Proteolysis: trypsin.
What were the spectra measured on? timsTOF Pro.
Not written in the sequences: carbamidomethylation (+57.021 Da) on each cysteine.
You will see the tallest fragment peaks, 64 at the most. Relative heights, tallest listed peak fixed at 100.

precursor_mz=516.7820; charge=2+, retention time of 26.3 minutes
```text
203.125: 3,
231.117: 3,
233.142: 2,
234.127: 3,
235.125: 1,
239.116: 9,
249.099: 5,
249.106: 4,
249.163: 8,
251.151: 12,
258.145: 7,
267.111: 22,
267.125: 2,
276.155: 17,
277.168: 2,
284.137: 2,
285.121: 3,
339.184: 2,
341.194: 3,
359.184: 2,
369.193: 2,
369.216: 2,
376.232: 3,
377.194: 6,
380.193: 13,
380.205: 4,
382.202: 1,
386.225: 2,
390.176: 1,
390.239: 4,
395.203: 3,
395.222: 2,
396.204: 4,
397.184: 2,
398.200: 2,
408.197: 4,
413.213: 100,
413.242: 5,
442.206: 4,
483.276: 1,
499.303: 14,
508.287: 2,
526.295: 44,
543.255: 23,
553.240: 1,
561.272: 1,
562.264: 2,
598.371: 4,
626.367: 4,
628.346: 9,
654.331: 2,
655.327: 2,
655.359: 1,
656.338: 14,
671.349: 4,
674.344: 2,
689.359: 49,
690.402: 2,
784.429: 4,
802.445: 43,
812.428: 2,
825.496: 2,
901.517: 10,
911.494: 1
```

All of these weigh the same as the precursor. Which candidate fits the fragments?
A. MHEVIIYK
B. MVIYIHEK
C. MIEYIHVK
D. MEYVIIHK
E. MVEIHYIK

B. Count the b and y ions that match: 1 for A, 7 for B, 1 for C, 1 for D and 3 for E.

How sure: 99%
Ion assignments: {"a2": 203.125, "b2": 231.117, "int(HE-H2O)": 249.099, "int(IH)": 251.151, "y2-H2O": 258.145, "int(HE)": 267.111, "y2": 276.155, "int(IHE)": 380.193, "int(IYI)": 390.239, "y3-H2O": 395.203, "y3": 413.213, "y4-H2O": 508.287, "y4": 526.295, "int(YIHE)": 543.255, "y5-H2O": 671.349, "y5": 689.359, "y6-H2O": 784.429, "y6": 802.445, "y7": 901.517}